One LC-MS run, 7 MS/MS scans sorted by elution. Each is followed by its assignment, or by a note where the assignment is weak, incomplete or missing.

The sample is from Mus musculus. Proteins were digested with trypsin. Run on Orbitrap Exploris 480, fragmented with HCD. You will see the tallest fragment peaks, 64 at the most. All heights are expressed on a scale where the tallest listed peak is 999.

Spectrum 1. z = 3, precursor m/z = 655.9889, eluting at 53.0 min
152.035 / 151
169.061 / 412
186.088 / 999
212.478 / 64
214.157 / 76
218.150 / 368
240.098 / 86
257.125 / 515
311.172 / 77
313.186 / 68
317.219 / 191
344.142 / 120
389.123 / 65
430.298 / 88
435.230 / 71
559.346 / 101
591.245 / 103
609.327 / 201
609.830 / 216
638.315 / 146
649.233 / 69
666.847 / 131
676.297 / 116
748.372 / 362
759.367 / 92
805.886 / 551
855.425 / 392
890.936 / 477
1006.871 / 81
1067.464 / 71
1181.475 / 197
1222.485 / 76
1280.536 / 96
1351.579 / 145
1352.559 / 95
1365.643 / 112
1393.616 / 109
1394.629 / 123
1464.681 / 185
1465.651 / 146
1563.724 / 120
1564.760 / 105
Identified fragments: {"y2": 218.150, "y3": 317.219, "y4": 430.298, "y5": 559.346, "y11++": 609.327, "y12++": 666.847, "y13++": 748.372, "y14++": 805.886, "y15++": 855.425, "y16++": 890.936, "b2": 186.088, "b3": 257.125, "b2-NH3": 169.061, "b3-NH3": 240.098, "y11++ iso1": 609.830}
Assignment: GQAVDYDGSRTQEEIVAK
Reliability: confident
Chemical formula: C82H132N24O32
Calculated mass: 1964.9439 Da
Backbone bonds with an ion: 10 of 17
Order not fixed by the main ion series: G1-Q2, G8-E13, A17-K18

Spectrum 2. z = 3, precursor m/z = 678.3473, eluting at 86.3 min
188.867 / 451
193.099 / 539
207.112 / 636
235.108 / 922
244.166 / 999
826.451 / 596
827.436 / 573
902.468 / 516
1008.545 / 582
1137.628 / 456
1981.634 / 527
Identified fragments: {"y2": 244.166, "y16++": 826.451, "b2": 235.108, "y10-H2O": 1008.545, "a2": 207.112}
Assignment: FSM[+15.9949]PTLKGEGPDVDVSLPK
Reliability: possible

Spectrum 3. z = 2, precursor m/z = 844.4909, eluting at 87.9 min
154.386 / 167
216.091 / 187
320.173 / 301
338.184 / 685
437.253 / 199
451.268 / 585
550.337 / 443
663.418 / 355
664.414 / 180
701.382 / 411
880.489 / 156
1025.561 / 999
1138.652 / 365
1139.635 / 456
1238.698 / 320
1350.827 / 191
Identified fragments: {"y6": 701.382, "y9": 1025.561, "y10": 1138.652, "b3": 338.184, "b4": 451.268, "b5": 550.337, "b6": 663.418, "b3-H2O": 320.173, "internal-SHLV": 437.253}
Assignment: ISHLVLPVQPENTLK
Reliability: probable
Chemical formula: C77H130N20O22
Calculated mass: 1686.9669 Da
Backbone bonds with an ion: 5 of 14
Order not fixed by the main ion series: I1-H3, P7-Q9, P10-K15

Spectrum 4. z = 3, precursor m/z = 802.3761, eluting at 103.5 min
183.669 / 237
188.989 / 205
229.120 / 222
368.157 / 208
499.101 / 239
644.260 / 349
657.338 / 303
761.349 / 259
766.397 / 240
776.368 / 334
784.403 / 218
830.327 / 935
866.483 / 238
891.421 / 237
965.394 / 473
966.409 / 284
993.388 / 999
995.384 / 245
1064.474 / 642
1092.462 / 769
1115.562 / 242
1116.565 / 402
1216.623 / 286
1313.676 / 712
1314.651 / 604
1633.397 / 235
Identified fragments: {"y6": 766.397, "y9": 1115.562, "y10": 1216.623, "y11": 1313.676, "y11++": 657.338, "b5": 644.260, "b7": 830.327, "b8": 993.388, "b9": 1092.462, "a8": 965.394, "internal-VE": 229.120}
Assignment: RNEDEEGYVPTSYVEVYLDK
Reliability: probable
Chemical formula: C106H157N25O39
Calculated mass: 2404.1071 Da
Backbone bonds with an ion: 7 of 19
Order not fixed by the main ion series: R1-E5, E6-G7, S12-V14, E15-K20

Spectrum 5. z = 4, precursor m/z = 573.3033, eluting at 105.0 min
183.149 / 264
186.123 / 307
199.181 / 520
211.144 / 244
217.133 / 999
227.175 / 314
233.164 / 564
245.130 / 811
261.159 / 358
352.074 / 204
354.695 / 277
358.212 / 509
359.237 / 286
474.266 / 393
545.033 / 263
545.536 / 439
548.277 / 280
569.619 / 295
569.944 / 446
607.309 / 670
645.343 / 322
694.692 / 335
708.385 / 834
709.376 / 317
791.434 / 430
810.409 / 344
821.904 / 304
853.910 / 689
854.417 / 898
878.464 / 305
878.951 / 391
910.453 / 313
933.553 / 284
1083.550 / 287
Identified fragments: {"y3": 359.237, "y4": 474.266, "y6": 708.385, "y6++": 354.695, "y14++": 810.409, "y15++": 853.910, "y15+++": 569.619, "y16++": 910.453, "y16+++": 607.309, "y19++++": 545.033, "b2": 211.144, "b3": 358.212, "b13-H2O++": 709.376, "a2": 183.149, "y15++ iso1": 854.417}
Assignment: IPFLLSGTSYKDLM[+15.9949]PHDLAR
Reliability: probable
Chemical formula: C104H164N26O30S
Calculated mass: 2289.1827 Da
Backbone bonds with an ion: 9 of 19
Order not fixed by the main ion series: G7-M14, P15-H16, L18-R20

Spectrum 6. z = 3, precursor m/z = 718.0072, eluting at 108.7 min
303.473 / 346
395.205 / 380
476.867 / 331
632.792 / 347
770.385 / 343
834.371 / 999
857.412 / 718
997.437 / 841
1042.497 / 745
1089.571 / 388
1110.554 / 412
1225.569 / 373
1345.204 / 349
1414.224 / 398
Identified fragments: {"y3": 395.205, "y6": 770.385, "y7": 857.412, "y9": 1042.497, "b7": 834.371, "b8": 997.437}
Assignment: RGQEFTDYINASFIDGYR
Reliability: probable
Chemical formula: C96H138N26O31
Calculated mass: 2151.0021 Da
Backbone bonds with an ion: 6 of 17
Order not fixed by the main ion series: R1-D7, N10-A11, F13-D15, G16-R18

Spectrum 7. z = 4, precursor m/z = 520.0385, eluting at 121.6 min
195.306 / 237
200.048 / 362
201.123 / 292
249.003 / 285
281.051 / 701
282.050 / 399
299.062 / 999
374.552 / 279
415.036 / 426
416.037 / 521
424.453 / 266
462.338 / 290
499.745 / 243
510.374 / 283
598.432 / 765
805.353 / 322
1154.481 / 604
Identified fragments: {"y5": 598.432, "y8++": 462.338, "b6": 805.353, "b9": 1154.481}
Assignment: EDRFQEFSDIVIPLIKK
Reliability: possible